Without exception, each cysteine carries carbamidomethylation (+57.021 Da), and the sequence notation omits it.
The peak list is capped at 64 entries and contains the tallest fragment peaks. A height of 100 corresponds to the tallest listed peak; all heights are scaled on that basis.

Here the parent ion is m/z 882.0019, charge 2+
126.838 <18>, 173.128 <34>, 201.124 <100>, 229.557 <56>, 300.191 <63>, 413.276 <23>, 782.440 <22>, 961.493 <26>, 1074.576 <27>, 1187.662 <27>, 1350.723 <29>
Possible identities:
1. SIVLYIITDGKNELGK | fairly high
Modified residues: none | Elemental formula: C80H135N19O25 | Theoretical neutral mass: 1761.9877 Da | Mass error: +0.9 ppm | Backbone bonds with an ion: 6 of 15 | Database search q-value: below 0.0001 | Source protein: SCP2 domain-containing protein (dhs-28, Q21481) | Position in protein: 344-359 | Precursor neutral mass: 1761.989 Da | Order taken from the database: S1-I2, T8-K16
Fragment matches: 173.128 a2, 201.124 b2, 300.191 b3, 413.276 b4, 961.493 y9, 1074.576 y10, 1187.662 y11, 1350.723 y12

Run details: Organism(s): Caenorhabditis elegans. Sample details: material: whole animals, neuronal proteins labelled by TurboID; genotype: pan-neuronal pkc-1(A160E) gain of function; pan-neuronal TurboID; time: young adult; extract: streptavidin-enriched proteins, total peptides. Proteins were proteolysed with trypsin. Run on Q Exactive HF, fragmented with HCD.